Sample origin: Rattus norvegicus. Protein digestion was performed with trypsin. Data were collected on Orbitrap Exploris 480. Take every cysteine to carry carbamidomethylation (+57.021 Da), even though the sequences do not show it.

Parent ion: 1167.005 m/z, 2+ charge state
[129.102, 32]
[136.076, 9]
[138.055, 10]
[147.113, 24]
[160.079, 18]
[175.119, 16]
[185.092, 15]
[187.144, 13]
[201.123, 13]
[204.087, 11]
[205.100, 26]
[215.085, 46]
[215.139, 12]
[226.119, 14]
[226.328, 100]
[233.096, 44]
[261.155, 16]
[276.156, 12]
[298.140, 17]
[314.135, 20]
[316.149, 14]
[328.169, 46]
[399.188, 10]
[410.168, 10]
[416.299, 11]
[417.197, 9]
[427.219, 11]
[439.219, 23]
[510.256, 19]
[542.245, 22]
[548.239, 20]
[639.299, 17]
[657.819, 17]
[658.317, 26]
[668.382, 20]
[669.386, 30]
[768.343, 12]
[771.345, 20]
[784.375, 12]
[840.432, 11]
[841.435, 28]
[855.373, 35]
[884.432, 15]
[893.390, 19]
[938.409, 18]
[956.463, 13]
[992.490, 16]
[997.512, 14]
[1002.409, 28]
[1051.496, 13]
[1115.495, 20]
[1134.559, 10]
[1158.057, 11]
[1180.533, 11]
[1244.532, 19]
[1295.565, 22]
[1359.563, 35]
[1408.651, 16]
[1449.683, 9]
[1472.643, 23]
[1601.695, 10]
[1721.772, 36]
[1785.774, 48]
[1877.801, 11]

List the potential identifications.
* MTLSDPSELDELM(+15.99)SEEAYEK [99%]

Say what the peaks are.
| m/z | ion |
|---|---|
| 1785.774 | y_15 |
| 328.169 | b_3-18 |
| 215.085 | b_2-18 |
| 233.096 | b_2 |
| 1721.772 | y_15-64 |
| 855.373 | y_7 |
| 1359.563 | y_11 |
| 129.102 | y_1-18 |
| 1002.409 | y_8 |
| 205.100 | a_2 |
| 147.113 | y_1 |
| 439.219 | y_3 |
| 1472.643 | y_12 |
| 542.245 | PSELD internal |
| 1295.565 | y_11-64 |
| 1115.495 | y_9 |
| 314.135 | PSE internal |
| 548.239 | b_5 |
| 893.390 | y_15^2 |
| 1244.532 | y_10 |
| 510.256 | y_4 |
| 938.409 | y_8-64 |
| 639.299 | y_5 |
| 298.140 | LSD-18 internal |
| 1408.651 | y_12-64 |
| 185.092 | PS internal |
| 316.149 | LSD internal |
| 201.123 | LS internal |
| 187.144 | TL-28 internal |
| 1051.496 | y_9-64 |
| 215.139 | TL internal |
| 768.343 | y_6 |
| 276.156 | y_2 |
| 427.219 | PSEL internal |
| 1180.533 | y_10-64 |
| 1601.695 | y_13 |
| 417.197 | TLSD internal |
| 136.076 | imm(Y) |